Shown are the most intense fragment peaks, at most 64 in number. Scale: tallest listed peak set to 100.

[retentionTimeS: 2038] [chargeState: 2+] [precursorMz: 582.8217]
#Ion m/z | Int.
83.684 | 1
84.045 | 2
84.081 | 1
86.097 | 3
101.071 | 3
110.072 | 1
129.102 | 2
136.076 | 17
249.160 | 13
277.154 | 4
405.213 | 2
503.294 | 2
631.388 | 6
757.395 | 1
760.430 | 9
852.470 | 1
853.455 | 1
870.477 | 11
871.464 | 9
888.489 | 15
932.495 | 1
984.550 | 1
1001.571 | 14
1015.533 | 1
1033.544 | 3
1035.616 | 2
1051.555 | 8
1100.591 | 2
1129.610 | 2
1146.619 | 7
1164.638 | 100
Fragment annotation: 503.294 [y4], 631.388 [y5 +K], 760.430 [y6 +E], 888.489 [y7 +Q], 1001.571 [y8 +L], 277.154 [b2 +YL], 405.213 [b3 +Q], 932.495 [b7], 1033.544 [b8 +T], 870.477 [y7-H2O], 871.464 [y7-NH3], 984.550 [y8-NH3], 1015.533 [b8-H2O], 249.160 [a2], 1164.638 [precursor], 84.045 [immonium E-H2O], 84.081 [immonium K-NH3], 86.097 [immonium L/I], 101.071 [immonium Q], 136.076 [immonium Y]
Interpretation: YLQEKRNTL 99%
Modifications: none | Formula: C51H85N15O16 | Mass error: -0.9 ppm | Intensity explained: 88% | Backbone bonds with an ion: 7 of 8 | Source protein: HEAT repeat-containing protein 5B (HEATR5B, Q9P2D3) | Protein positions: 1675-1683 | Neutral mass: 1163.629 Da | Stretches of unproven order: R6-N7

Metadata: Species of origin: Homo sapiens. Recorded for this sample: material: lung tumor tissue; clinical group: non-small cell lung carcinoma; extract: MHC class I immunoprecipitation (W6/32), eluted peptides. The samples were not digested with a protease. Which instrument? orbitrap.